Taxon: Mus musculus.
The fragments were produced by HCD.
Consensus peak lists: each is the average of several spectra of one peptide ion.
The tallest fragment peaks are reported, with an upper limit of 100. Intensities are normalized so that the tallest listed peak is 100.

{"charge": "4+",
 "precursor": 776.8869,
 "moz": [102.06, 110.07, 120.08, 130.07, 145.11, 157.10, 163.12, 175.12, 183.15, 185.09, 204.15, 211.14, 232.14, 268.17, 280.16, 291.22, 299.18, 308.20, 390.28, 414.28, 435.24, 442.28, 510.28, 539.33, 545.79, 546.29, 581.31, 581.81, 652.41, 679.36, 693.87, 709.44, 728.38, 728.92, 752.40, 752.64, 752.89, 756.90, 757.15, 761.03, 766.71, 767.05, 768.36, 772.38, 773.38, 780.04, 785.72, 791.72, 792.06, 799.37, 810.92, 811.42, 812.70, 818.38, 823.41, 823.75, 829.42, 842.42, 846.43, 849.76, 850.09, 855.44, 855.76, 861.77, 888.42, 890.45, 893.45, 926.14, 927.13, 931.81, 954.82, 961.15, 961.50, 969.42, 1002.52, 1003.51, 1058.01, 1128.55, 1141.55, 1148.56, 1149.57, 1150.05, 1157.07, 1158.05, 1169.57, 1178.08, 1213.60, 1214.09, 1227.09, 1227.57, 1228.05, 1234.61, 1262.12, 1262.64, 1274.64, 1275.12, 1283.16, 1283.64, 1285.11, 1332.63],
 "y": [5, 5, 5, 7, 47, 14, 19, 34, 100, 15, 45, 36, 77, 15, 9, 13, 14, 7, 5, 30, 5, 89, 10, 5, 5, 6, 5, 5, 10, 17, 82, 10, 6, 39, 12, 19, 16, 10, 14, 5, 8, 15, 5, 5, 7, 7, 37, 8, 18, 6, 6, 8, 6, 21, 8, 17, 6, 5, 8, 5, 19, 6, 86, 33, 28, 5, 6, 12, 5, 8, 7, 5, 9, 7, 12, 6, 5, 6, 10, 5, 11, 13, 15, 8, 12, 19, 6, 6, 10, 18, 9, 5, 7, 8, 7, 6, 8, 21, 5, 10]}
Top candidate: (itraq4)-SPLPIGPSSC(cam)ASPRS(ph)PQAAPSRPFPYR
Confidence: 85%
Close rivals: something else (confidence 15%)
Molecular formula: C131[13C]3H211N39[15N]O41PS
Intensity explained: 57%
Cleavages seen: 13 of 26
Explained peaks: imm. F = 120.08, cleaved tag = 145.11, int. PS-CO = 157.10, y1 = 175.12, int. PL-CO = 183.15, int. PS = 185.09, a1 = 204.15, int. PL = 211.14, b1 = 232.14, int. PIG = 268.17, int. PLP = 308.20, a3 = 414.28, y3 = 435.24, b3 = 442.28, y8^2 = 510.28, b4 = 539.33, y9^2 = 545.79, y9^2 13C = 546.29, y10^2 = 581.31, y10^2 13C = 581.81, b5 = 652.41, y5 = 679.36, y12^2 = 693.87, b6 = 709.44, y13-H3PO4^2 = 728.38, precursor-H3PO4^4 = 752.40, precursor-H3PO4^4 13C = 752.64, precursor-H3PO4^4 13C2 = 752.89, y13-H2O^2 = 768.36, precursor-H2O^4 = 772.38, y21^3 = 799.37, b15-H3PO4^2 = 810.92, b15-H3PO4^2 13C = 811.42, y22^3 = 818.38, y24^3 = 888.42, y8-NH3 = 1002.52, y21-H3PO4^2 = 1149.57, y21-H3PO4^2 13C = 1150.05, y22-H3PO4^2 = 1178.08, b22^2 = 1213.60, b22^2 13C = 1214.09, y23-H3PO4^2 = 1234.61, b23^2 = 1262.12, b23^2 13C = 1262.64